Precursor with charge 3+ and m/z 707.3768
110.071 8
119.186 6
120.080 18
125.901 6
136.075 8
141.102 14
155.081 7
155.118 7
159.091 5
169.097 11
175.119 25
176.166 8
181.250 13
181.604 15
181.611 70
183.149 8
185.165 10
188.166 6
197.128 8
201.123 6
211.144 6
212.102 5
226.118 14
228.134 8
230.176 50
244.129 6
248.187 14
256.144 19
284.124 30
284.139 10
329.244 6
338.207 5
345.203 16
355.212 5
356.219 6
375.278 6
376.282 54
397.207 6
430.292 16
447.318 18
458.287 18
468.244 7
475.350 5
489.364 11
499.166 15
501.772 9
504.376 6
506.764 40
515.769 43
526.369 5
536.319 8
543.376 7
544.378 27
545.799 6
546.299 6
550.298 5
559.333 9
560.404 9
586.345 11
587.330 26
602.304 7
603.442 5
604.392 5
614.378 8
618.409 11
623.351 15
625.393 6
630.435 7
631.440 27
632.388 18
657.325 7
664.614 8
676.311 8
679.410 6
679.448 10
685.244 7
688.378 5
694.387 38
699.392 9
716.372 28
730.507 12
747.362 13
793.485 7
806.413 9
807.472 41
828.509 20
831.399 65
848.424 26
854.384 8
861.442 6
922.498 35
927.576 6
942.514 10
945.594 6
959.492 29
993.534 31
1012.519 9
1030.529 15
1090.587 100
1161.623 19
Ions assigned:
y1+	175.119
y4+	536.319
y5+	623.351
y6+	694.387
y7+	807.472
y8+	922.498
y9+	993.534
y10+	1090.587
y10++	545.799
y11+	1161.623
b6+	959.492
b7+	1030.529
b7++	515.769
b10++	657.325
b7-H2O+	1012.519
b7-H2O++	506.764
a2+	201.123
int. PAD	284.124
int. PADL	397.207
int. PADLA	468.244
F immonium	120.080
y10++ 13C	546.299
Match: DIEEDK[+229.1629]APADLASTFLR (confident)
Modifications: a TMT 6/10/11-plex tag on K6 | Molecular formula: C90[13C]4H151N22[15N]O32 | Calculated monoisotopic mass: 2119.1000 Da | Error: +4.0 ppm | Share of listed intensity explained: 35% | Cleavages seen: 9 of 16 | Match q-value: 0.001 | From protein: Cytoskeleton protein RodZ (rodZ, Q7ABM8) | Location: 46-62 | Precursor neutral mass: 2119.109 Da | Residues whose order the peaks leave open: D1-K6, T14-L16

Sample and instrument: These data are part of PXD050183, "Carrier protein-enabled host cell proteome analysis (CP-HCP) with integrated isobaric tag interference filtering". The material is from Escherichia coli. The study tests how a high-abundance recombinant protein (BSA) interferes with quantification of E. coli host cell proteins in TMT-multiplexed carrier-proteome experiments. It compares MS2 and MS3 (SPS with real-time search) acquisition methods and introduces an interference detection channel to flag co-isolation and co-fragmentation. The proteins underwent trypsin digestion. The measurements used Orbitrap Fusion as the mass spectrometer and HCD for fragmentation.